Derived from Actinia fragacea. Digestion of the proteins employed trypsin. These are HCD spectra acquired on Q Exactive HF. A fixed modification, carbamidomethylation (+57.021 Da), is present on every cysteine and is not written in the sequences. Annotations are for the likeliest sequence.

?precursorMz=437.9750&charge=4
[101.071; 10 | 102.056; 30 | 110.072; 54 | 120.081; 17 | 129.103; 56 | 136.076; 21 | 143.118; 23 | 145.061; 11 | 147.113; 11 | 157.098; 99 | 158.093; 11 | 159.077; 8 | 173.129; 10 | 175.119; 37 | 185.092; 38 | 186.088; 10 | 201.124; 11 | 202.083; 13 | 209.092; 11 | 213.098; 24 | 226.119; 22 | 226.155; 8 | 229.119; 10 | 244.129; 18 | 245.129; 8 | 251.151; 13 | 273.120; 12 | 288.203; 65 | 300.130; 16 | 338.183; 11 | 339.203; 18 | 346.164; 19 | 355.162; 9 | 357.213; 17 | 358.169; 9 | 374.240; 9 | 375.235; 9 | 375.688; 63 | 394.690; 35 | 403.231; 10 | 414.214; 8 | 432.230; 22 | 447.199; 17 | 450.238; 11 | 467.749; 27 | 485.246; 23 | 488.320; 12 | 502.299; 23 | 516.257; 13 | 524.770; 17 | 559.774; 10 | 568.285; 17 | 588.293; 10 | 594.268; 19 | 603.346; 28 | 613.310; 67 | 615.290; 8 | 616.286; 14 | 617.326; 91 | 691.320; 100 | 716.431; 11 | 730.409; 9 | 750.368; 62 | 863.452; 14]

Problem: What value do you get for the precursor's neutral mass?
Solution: 1747.871 Da [(m/z − 1.00728) × 4].

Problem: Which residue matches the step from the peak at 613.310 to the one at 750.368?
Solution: The match is histidine (H): gap 137.058, residue mass 137.059.

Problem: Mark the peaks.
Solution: 175.12 y1+ +R, 338.18 y2+ +Y, 485.25 y3+ +F, 613.31 y4+ +Q, 750.37 y5+ +H, 375.69 y5++, 863.45 y6+ +L, 432.23 y6++, 467.75 y7++ +A, 524.77 y8++ +N, 568.29 y9++ +S, 244.13 b2+ +DK, 357.21 b3+ +L, 158.09 y1-NH3+, 516.26 y8-NH3++, 226.12 b2-H2O+, 339.20 b3-H2O+, 273.12 int. SNA, 101.07 Q immonium, 102.06 E immonium, 110.07 H immonium, 120.08 F immonium, 136.08 Y immonium

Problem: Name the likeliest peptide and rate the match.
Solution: DKLQESNALHQFYR (0.99)

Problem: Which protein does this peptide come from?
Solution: Spectrin alpha chain, non-erythrocytic 1-like (LOC116308157, A0A6P8J9G7, Actinia tenebrosa), residues 1704 to 1717.

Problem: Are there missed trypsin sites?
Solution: 1 found, after K2.

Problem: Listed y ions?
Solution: y1, y2, y3, y4, y5, y6, y7, y8 and y9.